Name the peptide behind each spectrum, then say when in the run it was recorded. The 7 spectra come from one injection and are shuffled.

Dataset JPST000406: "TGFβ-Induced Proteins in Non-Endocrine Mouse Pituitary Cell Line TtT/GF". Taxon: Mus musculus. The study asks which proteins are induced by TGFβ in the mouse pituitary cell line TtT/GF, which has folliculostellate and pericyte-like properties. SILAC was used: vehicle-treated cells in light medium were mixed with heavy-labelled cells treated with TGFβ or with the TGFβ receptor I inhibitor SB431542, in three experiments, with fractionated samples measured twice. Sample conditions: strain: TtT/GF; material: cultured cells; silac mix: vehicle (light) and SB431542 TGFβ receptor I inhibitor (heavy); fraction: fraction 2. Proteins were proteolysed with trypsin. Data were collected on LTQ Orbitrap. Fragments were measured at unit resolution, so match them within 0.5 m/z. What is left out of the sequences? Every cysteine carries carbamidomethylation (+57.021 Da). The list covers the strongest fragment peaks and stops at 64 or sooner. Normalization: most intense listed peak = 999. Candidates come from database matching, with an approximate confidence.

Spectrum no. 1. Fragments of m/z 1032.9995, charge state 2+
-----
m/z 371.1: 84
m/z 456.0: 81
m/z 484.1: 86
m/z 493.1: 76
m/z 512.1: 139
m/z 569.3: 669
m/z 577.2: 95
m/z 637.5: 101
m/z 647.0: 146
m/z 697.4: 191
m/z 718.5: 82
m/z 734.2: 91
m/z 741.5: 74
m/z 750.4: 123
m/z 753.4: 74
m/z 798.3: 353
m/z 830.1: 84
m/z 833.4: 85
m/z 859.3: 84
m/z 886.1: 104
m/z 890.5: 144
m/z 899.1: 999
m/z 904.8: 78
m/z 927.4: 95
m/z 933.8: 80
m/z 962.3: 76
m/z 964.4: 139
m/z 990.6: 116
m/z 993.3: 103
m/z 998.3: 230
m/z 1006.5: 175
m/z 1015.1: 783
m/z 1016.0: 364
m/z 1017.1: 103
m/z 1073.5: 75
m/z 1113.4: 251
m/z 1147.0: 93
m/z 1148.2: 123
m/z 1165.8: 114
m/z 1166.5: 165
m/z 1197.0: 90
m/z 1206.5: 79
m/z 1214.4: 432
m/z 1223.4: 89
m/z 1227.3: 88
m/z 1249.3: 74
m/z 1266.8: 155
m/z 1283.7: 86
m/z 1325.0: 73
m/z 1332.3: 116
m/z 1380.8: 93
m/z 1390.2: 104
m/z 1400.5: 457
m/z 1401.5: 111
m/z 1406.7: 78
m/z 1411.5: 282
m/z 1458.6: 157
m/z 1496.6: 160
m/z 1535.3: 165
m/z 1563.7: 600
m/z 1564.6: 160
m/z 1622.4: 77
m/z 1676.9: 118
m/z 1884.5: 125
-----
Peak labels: 371.1: b3-H2O, 484.1: b4-H2O, 512.1: y4, 569.3: y5, 647.0: b5-H2O, 697.4: y6, 798.3: y7, 899.1: y8, 904.8: y15²⁺, 998.3: y9, 1113.4: y10, 1148.2: b9-H2O, 1166.5: b9, 1214.4: y11, 1249.3: b10-H2O, 1400.5: y12, 1401.5: y12 13C, 1496.6: b12, 1563.7: y13, 1564.6: y13 13C, 1622.4: b14-H2O, 1676.9: y14, 1884.5: b16
Sequence: EQMIYWTDVTTQGSMIR[+6.0201]
Match confidence: very high
Close rivals: none
RT: 76.1 min

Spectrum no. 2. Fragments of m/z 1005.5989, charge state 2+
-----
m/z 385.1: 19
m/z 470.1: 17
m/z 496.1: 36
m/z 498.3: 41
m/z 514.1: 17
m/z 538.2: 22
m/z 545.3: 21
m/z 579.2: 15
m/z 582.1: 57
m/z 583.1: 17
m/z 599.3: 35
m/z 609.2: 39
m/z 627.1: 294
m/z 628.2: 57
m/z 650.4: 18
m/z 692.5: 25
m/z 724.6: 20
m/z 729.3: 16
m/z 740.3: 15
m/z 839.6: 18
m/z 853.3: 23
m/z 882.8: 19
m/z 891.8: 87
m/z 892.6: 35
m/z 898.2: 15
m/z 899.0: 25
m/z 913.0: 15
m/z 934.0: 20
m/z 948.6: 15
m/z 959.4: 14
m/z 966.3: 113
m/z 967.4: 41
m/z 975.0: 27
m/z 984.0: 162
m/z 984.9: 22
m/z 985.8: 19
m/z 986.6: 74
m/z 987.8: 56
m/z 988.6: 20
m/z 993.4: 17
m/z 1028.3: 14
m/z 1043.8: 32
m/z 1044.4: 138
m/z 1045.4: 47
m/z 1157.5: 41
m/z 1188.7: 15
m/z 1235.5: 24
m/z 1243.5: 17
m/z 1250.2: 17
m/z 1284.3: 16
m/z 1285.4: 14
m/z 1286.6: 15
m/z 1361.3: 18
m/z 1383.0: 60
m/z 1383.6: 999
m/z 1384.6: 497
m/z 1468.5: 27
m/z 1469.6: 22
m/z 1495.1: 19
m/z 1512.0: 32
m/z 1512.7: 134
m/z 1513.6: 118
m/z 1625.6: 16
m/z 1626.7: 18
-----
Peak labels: 498.3: b5, 579.2: y5, 599.3: a6, 609.2: b6-H2O, 627.1: b6, 628.2: b6 13C, 692.5: y13²⁺, 853.3: b8, 966.3: b9, 967.4: b9 13C, 1044.4: y10, 1157.5: y11, 1383.6: y13, 1384.6: y13 13C, 1512.7: y14, 1513.6: y14 13C
Sequence: LAEALEPELPLALAEAILK[+6.0201]
Match confidence: very high
Close rivals: none
RT: 119.6 min

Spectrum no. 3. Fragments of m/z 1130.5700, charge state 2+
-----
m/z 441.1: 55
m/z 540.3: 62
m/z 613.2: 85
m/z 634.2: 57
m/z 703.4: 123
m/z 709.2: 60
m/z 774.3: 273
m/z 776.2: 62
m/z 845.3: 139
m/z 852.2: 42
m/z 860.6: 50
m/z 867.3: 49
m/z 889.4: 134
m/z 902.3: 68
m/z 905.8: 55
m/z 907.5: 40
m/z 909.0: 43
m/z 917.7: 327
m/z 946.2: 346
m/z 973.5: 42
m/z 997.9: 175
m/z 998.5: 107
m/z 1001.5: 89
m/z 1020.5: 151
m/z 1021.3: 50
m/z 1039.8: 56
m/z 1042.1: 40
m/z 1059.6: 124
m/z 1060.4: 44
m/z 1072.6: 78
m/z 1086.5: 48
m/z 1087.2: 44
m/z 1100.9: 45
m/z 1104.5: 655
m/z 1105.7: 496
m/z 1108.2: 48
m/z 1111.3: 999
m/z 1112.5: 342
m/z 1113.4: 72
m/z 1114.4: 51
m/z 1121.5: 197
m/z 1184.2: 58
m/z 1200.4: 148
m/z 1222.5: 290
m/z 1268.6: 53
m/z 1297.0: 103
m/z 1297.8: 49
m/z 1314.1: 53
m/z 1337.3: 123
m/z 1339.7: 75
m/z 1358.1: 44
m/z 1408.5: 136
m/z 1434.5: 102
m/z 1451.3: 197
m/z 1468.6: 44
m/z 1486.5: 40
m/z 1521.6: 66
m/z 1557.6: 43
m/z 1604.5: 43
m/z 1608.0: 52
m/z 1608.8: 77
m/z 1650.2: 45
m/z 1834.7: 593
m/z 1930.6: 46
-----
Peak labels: 441.1: y3, 540.3: y4, 634.2: b6-H2O, 703.4: y5, 774.3: y6, 845.3: y7, 852.2: b8, 917.7: y16²⁺, 946.2: y8, 1020.5: b10-H2O, 1059.6: y9, 1060.4: y9 13C, 1121.5: prec-H2O²⁺, 1222.5: y10, 1337.3: y11, 1408.5: y12, 1468.6: b14-H2O, 1486.5: b14, 1521.6: y13, 1557.6: b15, 1608.8: y14, 1834.7: y16
Sequence: QPTVPESLADYITAAYVEMR[+6.0201]
Match confidence: very high
Close rivals: none
RT: 111.3 min

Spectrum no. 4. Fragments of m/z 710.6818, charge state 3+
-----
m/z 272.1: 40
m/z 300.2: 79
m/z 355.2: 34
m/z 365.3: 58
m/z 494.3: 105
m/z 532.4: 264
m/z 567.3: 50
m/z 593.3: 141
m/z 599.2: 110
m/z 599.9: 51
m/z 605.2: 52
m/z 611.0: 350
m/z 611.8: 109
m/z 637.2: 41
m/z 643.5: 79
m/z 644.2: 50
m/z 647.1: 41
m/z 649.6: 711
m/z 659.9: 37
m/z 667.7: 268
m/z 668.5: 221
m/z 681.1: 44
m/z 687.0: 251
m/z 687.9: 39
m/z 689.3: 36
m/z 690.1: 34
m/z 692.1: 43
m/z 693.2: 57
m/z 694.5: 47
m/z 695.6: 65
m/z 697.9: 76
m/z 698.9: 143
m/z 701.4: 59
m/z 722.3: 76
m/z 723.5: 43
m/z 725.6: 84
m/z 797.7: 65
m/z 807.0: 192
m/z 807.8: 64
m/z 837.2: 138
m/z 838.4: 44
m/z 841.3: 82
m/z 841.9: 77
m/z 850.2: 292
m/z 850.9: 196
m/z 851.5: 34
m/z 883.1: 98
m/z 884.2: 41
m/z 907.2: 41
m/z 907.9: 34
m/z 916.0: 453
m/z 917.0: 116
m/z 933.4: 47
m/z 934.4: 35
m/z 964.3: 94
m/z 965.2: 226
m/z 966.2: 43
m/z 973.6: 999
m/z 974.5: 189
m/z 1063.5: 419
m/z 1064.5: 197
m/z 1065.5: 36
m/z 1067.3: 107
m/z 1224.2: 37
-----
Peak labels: 272.1: a3, 300.2: b3, 365.3: y3, 494.3: y4, 532.4: y9²⁺, 593.3: y5, 599.2: y10²⁺, 611.0: y15³⁺, 649.6: y16³⁺, 667.7: y11²⁺, 681.1: b6, 687.0: y17³⁺, 722.3: y6, 723.5: y6 13C, 725.6: y12²⁺, 807.0: y13²⁺, 837.2: y7, 838.4: y7 13C, 841.3: y14-H2O²⁺, 850.2: y14²⁺, 883.1: b15²⁺, 916.0: y15²⁺, 933.4: b8, 934.4: b8 13C, 973.6: y16²⁺, 1063.5: y9, 1064.5: y9 13C, 1067.3: b9
Sequence: ALDMSYDHK[+6.0201]PEDEVELAR[+6.0201]
Match confidence: very high
Close rivals: none
RT: 47.6 min

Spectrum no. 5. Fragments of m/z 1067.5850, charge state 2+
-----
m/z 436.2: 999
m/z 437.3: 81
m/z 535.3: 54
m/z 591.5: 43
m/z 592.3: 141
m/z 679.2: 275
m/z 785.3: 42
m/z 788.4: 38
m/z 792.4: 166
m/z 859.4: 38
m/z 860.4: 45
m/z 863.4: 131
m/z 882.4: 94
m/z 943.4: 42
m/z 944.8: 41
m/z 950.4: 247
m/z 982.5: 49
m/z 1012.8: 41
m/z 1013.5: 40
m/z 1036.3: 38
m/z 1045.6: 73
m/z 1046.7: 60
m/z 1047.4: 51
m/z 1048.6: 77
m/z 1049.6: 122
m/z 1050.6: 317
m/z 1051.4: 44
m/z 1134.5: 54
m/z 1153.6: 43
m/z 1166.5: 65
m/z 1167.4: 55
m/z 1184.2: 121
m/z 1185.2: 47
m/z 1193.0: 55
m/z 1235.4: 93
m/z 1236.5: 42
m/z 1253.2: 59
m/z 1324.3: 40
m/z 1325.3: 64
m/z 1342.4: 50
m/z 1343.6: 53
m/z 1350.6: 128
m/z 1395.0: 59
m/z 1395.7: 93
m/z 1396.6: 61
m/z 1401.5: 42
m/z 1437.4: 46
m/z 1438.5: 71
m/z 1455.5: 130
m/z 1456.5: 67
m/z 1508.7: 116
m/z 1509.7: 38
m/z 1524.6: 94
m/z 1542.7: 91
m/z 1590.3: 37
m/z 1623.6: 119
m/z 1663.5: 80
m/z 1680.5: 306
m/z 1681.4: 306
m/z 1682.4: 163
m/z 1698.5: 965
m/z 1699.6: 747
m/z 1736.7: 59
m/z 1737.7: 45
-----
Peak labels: 436.2: y4, 437.3: y4 13C, 535.3: y5, 592.3: y6, 679.2: y7, 792.4: y8, 863.4: y9, 882.4: b8-NH3, 950.4: y10, 1045.6: y11-H2O, 1046.7: y11-H2O 13C, 1134.5: y12, 1166.5: b11-H2O, 1395.7: y14, 1396.6: y14 13C, 1508.7: y15, 1509.7: y15 13C, 1542.7: b15, 1736.7: y17, 1737.7: y17 13C
Sequence: IGNILDLCTALSALSGVPADK[+6.0201]
Match confidence: very high
Close rivals: none
RT: 107.5 min

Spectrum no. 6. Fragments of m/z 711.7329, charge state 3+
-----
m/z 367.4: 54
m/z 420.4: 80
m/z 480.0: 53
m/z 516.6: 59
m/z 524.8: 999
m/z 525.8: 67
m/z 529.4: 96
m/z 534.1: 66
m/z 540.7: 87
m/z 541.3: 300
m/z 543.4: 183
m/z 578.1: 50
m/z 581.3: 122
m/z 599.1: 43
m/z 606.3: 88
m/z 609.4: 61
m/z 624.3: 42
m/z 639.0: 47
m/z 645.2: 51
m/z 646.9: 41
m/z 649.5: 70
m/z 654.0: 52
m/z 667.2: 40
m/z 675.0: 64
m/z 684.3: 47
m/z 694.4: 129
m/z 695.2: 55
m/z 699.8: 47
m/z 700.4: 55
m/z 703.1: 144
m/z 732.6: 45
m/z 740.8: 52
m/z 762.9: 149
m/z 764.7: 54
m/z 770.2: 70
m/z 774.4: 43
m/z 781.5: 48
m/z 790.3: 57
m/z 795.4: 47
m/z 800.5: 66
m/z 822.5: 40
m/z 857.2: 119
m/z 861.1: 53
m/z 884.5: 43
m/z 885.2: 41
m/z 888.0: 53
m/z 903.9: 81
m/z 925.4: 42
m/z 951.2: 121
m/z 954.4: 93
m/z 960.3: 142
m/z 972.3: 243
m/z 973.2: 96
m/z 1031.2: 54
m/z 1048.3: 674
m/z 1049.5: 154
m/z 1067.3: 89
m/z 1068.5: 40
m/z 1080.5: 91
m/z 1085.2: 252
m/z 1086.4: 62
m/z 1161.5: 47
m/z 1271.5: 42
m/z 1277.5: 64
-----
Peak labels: 480.0: y4, 524.8: y9²⁺, 543.4: b10²⁺, 581.3: y10²⁺, 762.9: b14²⁺, 857.2: b8, 903.9: y16²⁺, 951.2: y8, 960.3: y17²⁺, 972.3: b9, 973.2: b9 13C, 1048.3: y9, 1049.5: y9 13C, 1067.3: b10-H2O, 1068.5: b10-H2O 13C, 1085.2: b10, 1161.5: y10
Sequence: TILSNQTVDIPENVEITLK[+6.0201]
Match confidence: very high
Close rivals: none
RT: 77.3 min

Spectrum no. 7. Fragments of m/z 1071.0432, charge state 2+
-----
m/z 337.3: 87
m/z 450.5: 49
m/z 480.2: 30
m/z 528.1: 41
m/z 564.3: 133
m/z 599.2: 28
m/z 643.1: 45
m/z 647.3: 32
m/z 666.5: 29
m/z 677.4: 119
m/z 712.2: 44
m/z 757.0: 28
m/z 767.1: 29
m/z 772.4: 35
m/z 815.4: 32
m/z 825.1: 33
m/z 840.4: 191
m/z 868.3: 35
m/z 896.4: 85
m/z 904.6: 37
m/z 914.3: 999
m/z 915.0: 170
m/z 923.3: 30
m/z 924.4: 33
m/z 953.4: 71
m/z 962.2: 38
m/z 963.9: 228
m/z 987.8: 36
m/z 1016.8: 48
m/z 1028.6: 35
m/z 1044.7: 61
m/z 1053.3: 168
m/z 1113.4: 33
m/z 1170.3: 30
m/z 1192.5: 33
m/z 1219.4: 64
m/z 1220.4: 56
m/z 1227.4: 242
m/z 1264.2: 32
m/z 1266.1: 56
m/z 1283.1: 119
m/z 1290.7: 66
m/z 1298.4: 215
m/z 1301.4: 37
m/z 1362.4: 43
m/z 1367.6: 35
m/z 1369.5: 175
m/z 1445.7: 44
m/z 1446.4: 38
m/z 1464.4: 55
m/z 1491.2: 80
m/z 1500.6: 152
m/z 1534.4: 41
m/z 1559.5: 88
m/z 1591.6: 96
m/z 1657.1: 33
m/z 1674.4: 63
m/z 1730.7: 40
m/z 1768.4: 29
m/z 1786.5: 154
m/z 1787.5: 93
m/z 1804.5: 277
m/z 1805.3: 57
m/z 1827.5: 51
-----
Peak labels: 337.3: y3, 564.3: y5, 677.4: y6, 772.4: b7, 815.4: a8, 840.4: y7, 896.4: b9-H2O, 914.3: b9, 953.4: y8, 963.9: y17²⁺, 1028.6: b10, 1113.4: y9, 1170.3: b11-H2O, 1227.4: y10, 1298.4: y11, 1301.4: b12, 1369.5: y12, 1446.4: b13-H2O, 1464.4: b13, 1500.6: y13, 1559.5: b14-H2O, 1730.7: y15, 1804.5: b16, 1805.3: b16 13C
Sequence: LTVPDDMAANCIYLNIPSK[+6.0201]
Match confidence: very high
Close rivals: none
RT: 76.6 min